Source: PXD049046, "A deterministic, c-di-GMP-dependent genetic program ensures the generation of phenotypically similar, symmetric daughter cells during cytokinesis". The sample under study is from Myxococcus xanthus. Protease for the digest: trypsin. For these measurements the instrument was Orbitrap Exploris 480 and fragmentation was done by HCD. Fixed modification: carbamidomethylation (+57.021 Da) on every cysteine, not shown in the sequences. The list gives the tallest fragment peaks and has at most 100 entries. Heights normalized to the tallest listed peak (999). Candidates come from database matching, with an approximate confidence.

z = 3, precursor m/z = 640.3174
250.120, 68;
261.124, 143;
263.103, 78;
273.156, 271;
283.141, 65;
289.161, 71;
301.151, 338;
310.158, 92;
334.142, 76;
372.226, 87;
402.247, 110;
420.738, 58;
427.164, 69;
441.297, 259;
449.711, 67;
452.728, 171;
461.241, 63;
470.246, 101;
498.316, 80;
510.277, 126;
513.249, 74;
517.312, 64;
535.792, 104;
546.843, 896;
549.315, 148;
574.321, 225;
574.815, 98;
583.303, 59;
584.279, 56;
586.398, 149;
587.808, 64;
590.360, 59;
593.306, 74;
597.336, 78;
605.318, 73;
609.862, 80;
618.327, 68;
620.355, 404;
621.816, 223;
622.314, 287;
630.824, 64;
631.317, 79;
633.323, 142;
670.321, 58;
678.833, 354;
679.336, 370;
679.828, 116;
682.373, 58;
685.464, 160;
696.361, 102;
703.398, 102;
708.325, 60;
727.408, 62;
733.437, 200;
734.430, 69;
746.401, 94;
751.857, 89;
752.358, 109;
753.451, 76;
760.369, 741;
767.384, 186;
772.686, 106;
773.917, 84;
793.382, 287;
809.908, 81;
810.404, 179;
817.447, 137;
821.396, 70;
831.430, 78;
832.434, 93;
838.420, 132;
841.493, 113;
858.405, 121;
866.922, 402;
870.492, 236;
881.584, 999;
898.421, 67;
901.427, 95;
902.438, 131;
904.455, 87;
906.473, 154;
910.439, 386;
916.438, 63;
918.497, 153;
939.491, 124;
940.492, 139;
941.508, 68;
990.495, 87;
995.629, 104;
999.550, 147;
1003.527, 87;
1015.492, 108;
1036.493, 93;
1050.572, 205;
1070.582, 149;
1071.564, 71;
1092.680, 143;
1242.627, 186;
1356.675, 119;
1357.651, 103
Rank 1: VSGGVYNGDAEHIAFLNR (very high)
Formula: C84H127N25O27
Error: -1.5 ppm
Explained intensity: 40%
Bonds covered: 16 of 17
Order not shown by the fragments: N17-R18
Peaks accounted for: 273.156: a4; 283.141: b4-18; 289.161: y2; 301.151: b4; 402.247: y3; 535.792: y9(2+); 549.315: y4; 593.306: y10(2+); 620.355: y5; 621.816: y11(2+); 622.314: y11(2+) M+1; 670.321: y12-17(2+); 678.833: y12(2+); 679.336: y12(2+) M+1; 733.437: y6; 751.857: y13-17(2+); 752.358: y13-17(2+) M+1; 760.369: y13(2+); 809.908: y14(2+); 838.420: y15(2+); 858.405: y16-17(2+); 866.922: y16(2+); 870.492: y7; 901.427: y17-18(2+); 910.439: y17(2+); 999.550: y8; 1070.582: y9; 1242.627: y11; 1356.675: y12